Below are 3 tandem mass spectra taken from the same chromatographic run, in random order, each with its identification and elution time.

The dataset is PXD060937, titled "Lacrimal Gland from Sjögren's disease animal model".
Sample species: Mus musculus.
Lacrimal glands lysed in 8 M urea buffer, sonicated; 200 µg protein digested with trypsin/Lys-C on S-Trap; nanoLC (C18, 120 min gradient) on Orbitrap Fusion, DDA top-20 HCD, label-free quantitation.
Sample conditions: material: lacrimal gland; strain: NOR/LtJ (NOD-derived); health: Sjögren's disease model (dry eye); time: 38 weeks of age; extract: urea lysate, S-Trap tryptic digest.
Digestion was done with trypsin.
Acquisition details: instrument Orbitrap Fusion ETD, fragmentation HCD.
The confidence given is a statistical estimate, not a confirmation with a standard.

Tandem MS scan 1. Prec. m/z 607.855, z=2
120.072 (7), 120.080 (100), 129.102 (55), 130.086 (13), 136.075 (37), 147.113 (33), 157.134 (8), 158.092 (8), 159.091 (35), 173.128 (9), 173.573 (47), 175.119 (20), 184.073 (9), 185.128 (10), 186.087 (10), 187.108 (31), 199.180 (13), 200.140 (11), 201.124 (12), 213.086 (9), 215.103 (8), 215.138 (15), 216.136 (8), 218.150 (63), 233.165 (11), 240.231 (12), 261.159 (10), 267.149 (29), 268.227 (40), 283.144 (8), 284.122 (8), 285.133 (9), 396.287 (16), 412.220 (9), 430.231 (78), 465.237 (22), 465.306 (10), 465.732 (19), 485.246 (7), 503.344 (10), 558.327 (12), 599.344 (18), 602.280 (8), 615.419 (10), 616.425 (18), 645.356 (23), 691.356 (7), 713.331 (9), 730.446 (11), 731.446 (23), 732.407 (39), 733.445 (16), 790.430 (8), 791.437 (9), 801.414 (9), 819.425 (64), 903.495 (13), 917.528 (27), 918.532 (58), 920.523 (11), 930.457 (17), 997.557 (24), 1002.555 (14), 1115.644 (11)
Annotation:
147.113 → y(1) +K
218.150 → y(2) +A
430.231 → y(4) +PD
558.327 → y(5) +K
645.356 → y(6) +S
819.425 → y(8) +SS
268.227 → b(1) +[+210.1984]-G
396.287 → b(2) +Q
997.557 → b(8)
129.102 → y(1)-18
130.086 → y(1)-17
200.140 → y(2)-18
201.124 → y(2)-17
412.220 → y(4)-18
801.414 → y(8)-18
930.457 → y(9)-17
465.237 → y(9)-18(2+)
465.732 → y(9)-17(2+)
465.306 → b(3)-18
240.231 → a(1)
599.344 → prec-17(2+)
284.122 → int PDA
Match: [+210.1984]-GQSSSKPDAK 0.90
RT (min): 101.1

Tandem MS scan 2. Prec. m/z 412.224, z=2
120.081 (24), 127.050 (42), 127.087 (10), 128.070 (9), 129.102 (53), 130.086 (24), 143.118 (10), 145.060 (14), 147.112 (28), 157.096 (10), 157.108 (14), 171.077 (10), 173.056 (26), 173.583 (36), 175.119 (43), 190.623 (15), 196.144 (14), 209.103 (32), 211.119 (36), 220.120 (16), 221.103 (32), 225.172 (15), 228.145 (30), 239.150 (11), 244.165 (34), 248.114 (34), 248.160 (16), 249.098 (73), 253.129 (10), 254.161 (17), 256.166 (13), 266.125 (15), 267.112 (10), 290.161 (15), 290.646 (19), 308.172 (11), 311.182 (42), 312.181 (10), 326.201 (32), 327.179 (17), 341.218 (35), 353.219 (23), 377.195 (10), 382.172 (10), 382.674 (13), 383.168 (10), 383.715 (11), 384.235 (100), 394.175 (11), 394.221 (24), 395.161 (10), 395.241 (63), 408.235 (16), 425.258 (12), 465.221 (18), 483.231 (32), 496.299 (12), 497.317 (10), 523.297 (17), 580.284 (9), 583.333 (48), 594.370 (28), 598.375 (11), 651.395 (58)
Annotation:
147.112 → y(1) +K
244.165 → y(2) +P
341.218 → y(3) +P
497.317 → y(4) +R
594.370 → y(5) +P
651.395 → y(6) +G
326.201 → y(6)(2+)
383.715 → y(7)(2+) +D
173.056 → b(2) +GD
483.231 → b(5) +GPR
580.284 → b(6) +P
290.646 → b(6)(2+)
129.102 → y(1)-18
130.086 → y(1)-17
465.221 → b(5)-18
145.060 → a(2)
311.182 → int GPR
408.235 → int GPRP
Match: GDGPRPPK 0.99
RT (min): 18.0

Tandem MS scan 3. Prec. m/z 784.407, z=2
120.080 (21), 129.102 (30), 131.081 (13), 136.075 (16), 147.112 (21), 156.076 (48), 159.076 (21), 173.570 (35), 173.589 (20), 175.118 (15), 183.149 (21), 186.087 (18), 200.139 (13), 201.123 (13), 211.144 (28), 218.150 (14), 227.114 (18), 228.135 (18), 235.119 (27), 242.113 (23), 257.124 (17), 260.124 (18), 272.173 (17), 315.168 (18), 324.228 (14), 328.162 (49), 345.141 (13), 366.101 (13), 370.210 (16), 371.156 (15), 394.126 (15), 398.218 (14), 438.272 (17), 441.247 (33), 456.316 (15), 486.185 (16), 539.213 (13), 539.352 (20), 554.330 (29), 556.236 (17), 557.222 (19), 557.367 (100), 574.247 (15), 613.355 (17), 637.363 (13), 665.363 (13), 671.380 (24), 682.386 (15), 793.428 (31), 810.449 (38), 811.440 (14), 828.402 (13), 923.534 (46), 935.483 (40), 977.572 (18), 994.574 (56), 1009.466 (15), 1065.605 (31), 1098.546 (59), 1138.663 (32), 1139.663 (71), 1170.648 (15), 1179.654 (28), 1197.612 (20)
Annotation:
156.076 → y(1) +H
227.114 → y(2) +A
328.162 → y(3) +T
441.247 → y(4) +I
554.330 → y(5) +L
682.386 → y(6) +Q
810.449 → y(7) +Q
923.534 → y(8) +I
994.574 → y(9) +A
1065.605 → y(10) +A
1179.654 → y(11) +N
159.076 → b(2) +SA
260.124 → b(3) +T
574.247 → b(6) +ENA
665.363 → y(6)-17
793.428 → y(7)-17
242.113 → b(3)-18
371.156 → b(4)-18
486.185 → b(5)-17
556.236 → b(6)-18
557.222 → b(6)-17
131.081 → a(2)
257.124 → int NAA
345.141 → int TEN
370.210 → int IQQ
Match: SATENAAIQQLITAH 0.99
RT (min): 62.6